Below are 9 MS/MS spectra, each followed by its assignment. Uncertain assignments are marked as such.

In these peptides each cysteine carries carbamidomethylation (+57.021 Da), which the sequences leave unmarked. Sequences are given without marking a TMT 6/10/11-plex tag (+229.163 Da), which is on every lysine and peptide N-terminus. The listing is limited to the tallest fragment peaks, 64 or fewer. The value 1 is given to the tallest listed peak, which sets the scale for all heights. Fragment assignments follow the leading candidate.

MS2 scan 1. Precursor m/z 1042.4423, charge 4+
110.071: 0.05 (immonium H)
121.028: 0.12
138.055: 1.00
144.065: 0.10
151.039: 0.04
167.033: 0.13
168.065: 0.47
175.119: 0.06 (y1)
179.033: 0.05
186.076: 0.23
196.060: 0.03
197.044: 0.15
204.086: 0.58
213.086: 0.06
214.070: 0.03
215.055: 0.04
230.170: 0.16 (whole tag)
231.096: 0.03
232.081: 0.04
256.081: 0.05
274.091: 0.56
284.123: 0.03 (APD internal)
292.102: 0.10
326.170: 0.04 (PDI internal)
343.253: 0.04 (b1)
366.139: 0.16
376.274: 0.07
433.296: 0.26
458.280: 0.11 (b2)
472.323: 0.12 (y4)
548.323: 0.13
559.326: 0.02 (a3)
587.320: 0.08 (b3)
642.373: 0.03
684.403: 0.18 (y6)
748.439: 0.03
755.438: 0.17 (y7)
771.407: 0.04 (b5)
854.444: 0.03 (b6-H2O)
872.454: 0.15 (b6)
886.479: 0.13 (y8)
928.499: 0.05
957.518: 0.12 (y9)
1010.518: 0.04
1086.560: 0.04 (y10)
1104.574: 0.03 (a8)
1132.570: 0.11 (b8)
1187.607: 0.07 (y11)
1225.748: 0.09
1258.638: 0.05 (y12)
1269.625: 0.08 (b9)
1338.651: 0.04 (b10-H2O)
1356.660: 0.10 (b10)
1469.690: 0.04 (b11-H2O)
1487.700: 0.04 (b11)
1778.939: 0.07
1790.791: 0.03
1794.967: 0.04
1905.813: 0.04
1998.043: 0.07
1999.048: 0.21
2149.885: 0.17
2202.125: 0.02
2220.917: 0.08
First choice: IDEPSTPYHSMM(ox)GDDEDACS(ph)DTEATEAMAPDILAR
Conf.: fairly confident, 90%
Theoretical neutral mass: 4165.6989 Da; Share of listed intensity explained: 28%

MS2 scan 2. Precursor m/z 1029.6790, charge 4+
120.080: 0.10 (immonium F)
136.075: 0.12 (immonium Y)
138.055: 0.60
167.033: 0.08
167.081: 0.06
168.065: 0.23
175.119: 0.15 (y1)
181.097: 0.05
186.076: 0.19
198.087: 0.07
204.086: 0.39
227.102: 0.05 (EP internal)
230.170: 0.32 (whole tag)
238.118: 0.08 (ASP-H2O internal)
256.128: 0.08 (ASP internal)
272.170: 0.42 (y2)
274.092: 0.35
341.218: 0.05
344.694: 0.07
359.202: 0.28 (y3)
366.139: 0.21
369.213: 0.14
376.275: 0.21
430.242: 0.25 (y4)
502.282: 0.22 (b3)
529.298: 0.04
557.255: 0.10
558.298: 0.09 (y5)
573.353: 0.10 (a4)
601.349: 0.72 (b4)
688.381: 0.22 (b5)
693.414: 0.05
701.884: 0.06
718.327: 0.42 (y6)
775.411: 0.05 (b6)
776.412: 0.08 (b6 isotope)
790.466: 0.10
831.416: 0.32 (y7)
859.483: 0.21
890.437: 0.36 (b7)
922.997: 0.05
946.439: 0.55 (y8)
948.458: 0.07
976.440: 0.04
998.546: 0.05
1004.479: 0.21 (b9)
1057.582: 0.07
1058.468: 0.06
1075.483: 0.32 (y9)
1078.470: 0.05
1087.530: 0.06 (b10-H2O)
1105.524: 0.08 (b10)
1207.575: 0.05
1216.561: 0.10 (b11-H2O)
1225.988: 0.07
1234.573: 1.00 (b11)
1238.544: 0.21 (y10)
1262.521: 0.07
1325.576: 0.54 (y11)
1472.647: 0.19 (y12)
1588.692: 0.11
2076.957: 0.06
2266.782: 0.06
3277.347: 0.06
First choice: ASNVSSDGGTEPS(ph)ALVDDNGSEEDFSYEDLCQASPR isolated at M+1
Conf.: tentative, 50%
Runners-up: ASNVSSDGGTEPSALVDDNGS(ph)EEDFSYEDLCQASPR isolated at M+1 (doubtful, 25%); ASNVSSDGGTEPS(ph)ALVDDN(deam)GSEEDFSYEDLCQASPR (doubtful, 25%)

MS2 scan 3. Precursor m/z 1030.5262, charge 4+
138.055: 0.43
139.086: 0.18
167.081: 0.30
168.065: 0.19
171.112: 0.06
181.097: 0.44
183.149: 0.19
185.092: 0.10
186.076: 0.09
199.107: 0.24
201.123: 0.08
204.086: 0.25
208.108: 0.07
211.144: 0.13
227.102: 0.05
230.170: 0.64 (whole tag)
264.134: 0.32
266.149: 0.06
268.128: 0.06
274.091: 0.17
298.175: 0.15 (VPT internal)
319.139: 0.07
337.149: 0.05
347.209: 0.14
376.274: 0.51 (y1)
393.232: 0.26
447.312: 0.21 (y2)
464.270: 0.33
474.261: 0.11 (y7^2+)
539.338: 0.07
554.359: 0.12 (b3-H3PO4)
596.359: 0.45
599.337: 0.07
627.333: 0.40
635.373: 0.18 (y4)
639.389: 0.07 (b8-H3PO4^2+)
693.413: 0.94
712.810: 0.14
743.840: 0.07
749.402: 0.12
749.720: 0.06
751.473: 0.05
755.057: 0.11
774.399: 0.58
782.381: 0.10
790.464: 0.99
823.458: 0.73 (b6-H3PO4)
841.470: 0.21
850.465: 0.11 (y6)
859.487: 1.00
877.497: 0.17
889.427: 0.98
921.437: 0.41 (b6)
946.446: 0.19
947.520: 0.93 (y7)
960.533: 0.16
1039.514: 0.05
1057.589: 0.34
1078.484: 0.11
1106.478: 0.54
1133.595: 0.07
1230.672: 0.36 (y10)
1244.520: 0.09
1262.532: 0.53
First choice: RVS(ph)GPDPKPGSNCSPAQSVLSEVPSVPTNGMAK isolated at M+1
Conf.: tentative, 55%
Runners-up: RVSGPDPKPGSNCS(ph)PAQSVLSEVPSVPTNGMAK isolated at M+1 (doubtful, 20%); RVSGPDPKPGSNCSPAQSVLS(ph)EVPSVPTNGMAK isolated at M+1 (doubtful, 5%)

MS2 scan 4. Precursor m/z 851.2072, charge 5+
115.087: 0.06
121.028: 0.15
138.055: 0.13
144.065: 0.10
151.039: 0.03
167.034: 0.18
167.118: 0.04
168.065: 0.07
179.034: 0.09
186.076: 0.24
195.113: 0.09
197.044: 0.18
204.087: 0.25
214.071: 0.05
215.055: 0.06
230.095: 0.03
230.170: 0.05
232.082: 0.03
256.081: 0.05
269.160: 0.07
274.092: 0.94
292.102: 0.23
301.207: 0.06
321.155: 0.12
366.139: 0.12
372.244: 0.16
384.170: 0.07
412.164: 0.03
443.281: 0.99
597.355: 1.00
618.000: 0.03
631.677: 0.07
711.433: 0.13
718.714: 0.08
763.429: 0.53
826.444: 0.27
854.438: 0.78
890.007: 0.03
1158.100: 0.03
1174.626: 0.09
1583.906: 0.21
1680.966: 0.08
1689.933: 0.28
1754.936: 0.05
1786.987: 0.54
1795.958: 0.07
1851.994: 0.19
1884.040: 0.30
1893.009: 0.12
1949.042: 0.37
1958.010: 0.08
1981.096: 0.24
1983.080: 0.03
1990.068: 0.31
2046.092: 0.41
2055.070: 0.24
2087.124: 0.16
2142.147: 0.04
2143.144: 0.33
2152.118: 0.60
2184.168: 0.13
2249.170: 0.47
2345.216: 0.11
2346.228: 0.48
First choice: none found

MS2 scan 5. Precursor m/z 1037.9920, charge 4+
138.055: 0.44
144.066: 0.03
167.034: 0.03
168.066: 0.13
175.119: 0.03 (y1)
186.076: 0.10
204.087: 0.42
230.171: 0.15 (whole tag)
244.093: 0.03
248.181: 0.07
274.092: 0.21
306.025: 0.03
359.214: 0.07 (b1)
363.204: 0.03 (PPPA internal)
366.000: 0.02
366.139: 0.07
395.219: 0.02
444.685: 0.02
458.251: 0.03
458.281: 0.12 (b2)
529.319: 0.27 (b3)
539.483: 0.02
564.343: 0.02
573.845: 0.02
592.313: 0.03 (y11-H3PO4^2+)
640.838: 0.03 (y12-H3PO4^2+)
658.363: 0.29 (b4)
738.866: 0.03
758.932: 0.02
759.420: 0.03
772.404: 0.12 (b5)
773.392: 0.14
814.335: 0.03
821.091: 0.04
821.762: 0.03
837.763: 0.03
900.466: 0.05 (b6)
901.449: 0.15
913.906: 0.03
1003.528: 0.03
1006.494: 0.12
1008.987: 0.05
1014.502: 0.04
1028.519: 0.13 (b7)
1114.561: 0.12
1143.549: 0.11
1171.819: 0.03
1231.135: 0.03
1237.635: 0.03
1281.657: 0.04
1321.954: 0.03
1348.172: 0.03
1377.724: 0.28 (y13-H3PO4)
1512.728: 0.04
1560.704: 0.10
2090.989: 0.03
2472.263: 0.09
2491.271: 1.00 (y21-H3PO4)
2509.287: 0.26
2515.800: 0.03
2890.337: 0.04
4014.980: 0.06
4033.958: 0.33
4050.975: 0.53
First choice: EVAENQQNQSSDPEEEKGSQPPPAAESQS(ph)SLRR isolated at M+1
Conf.: doubtful, 30%
Runners-up: EVAENQQNQSSDPEEEKGSQPPPAAESQSS(ph)LRR isolated at M+1 (doubtful, 30%); EVAENQQNQSSDPEEEKGSQPPPAAES(ph)QSSLRR isolated at M+1 (doubtful, 25%)

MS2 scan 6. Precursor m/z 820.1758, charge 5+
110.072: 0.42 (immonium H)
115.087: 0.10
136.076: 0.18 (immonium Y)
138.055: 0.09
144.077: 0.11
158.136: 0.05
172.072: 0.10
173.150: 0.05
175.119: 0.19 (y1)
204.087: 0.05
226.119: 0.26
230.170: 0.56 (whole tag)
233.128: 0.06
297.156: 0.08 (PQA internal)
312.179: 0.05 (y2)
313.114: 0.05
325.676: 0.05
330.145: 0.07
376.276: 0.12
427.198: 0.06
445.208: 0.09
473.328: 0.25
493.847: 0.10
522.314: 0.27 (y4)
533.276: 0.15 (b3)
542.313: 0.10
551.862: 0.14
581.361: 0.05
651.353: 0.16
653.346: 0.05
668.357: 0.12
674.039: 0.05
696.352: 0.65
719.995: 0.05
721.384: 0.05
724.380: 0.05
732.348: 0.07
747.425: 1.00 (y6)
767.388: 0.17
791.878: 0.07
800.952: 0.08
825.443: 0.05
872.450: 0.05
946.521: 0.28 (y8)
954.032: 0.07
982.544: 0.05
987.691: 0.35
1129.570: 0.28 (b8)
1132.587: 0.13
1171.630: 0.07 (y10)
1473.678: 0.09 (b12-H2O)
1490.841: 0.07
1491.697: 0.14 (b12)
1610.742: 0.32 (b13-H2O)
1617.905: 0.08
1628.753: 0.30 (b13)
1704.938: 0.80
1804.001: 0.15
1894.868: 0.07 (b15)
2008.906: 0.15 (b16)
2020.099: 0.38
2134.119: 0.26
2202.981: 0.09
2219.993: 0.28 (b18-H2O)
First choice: SSEPVREDSSGMHHENQTYPPYS(ph)PQAQPQPIHR isolated at M+1
Conf.: tentative, 50%
Runners-up: SSEPVREDSSGMHHENQT(ph)YPPYSPQAQPQPIHR isolated at M+1 (doubtful, 15%); SSEPVREDSSGMHHENQTYPPY(ph)SPQAQPQPIHR isolated at M+1 (doubtful, 10%); SSEPVREDSSGMHHENQTY(ph)PPYSPQAQPQPIHR isolated at M+1 (doubtful, 10%)

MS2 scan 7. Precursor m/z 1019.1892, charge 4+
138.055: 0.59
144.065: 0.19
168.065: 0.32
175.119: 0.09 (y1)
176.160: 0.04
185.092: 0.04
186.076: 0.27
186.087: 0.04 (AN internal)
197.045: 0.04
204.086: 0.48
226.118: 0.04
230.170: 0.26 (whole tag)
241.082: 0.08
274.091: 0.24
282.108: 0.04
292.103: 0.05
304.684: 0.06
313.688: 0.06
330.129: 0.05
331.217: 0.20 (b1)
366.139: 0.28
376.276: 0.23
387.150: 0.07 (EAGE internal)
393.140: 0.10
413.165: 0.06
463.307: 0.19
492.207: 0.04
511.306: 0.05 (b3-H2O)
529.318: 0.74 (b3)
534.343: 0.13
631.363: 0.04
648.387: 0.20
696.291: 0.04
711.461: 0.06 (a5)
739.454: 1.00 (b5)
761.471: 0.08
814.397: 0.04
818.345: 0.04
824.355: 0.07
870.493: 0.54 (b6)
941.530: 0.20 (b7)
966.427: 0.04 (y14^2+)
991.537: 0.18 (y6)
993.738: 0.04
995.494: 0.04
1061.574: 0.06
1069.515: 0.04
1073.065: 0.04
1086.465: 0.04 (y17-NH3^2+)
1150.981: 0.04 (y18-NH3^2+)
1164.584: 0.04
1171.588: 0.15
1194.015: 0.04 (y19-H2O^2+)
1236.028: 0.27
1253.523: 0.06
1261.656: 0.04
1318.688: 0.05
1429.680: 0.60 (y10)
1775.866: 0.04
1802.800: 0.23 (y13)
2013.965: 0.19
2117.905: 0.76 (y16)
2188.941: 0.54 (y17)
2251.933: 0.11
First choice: TPTPLMANDS(ph)TETSEAGEEEEDHEGDSENKER isolated at M+1
Conf.: tentative, 40%
Runners-up: TPTPLMANDSTETS(ph)EAGEEEEDHEGDSENKER isolated at M+1 (doubtful, 20%); TPTPLMAN(deam)DS(ph)TETSEAGEEEEDHEGDSENKER (doubtful, 15%); TPTPLMANDST(ph)ETSEAGEEEEDHEGDSENKER isolated at M+1 (doubtful, 10%)

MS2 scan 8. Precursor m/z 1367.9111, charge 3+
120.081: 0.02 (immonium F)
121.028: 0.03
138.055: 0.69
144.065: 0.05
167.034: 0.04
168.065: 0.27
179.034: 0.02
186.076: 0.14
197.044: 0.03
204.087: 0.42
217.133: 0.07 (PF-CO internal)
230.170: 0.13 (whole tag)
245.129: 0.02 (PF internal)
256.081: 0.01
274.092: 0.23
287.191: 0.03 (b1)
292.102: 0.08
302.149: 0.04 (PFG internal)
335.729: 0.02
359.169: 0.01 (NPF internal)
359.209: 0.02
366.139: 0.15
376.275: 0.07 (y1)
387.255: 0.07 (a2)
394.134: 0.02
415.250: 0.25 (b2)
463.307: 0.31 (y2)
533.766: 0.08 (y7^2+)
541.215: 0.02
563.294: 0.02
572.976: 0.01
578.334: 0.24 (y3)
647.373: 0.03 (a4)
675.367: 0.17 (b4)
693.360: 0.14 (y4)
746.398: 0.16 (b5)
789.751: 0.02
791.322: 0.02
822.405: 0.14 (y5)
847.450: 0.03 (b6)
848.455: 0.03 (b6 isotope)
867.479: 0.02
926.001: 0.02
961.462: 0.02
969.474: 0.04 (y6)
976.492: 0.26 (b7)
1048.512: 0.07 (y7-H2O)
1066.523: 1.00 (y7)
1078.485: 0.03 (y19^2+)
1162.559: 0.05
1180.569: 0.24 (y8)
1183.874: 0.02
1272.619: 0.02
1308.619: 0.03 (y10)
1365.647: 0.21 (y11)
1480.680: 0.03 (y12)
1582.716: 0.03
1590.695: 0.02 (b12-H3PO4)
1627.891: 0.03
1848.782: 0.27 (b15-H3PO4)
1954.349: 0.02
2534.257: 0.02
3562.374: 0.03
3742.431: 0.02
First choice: GQPYATEWS(ph)DDESGNPFGGSETN(deam)GGANPFEDDSK
Conf.: fairly confident, 85%
Theoretical neutral mass: 4100.7115 Da; Share of listed intensity explained: 62%

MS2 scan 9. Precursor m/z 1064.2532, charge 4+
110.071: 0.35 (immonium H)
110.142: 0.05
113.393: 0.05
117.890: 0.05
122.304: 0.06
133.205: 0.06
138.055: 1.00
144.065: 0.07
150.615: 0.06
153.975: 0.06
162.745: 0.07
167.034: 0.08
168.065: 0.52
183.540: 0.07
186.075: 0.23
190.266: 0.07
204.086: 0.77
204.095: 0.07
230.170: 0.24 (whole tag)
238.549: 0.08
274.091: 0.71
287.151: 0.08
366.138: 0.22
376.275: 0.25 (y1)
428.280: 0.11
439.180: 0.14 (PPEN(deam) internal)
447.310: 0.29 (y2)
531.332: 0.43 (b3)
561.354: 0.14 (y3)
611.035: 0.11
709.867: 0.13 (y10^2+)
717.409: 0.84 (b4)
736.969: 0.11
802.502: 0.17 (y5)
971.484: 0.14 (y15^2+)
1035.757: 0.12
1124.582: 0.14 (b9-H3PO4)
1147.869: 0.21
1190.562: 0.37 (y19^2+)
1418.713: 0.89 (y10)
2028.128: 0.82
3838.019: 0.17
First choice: SLTWPPS(ph)GSPSHAGTTPPEN(deam)GLSEHPCETEQINAK isolated at M+1
Conf.: tentative, 60%
Runners-up: SLTWPPSGS(ph)PSHAGTTPPENGLSEHPCETEQINAK isolated at M+2 (doubtful, 20%); SLTWPPS(ph)GSPSHAGTTPPENGLSEHPCETEQINAK isolated at M+2 (doubtful, 5%)

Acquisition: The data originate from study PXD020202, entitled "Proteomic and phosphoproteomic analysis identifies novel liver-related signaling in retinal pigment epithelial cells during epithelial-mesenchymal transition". Sample source (organism): Homo sapiens. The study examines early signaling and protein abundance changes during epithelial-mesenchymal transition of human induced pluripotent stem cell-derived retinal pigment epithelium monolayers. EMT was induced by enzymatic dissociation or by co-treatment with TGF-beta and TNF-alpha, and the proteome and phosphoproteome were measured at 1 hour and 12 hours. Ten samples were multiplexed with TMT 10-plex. Proteins were proteolysed with trypsin. Acquisition instrument: Q Exactive. Where isotope peaks gave a fragment's charge, it was converted to its singly charged m/z.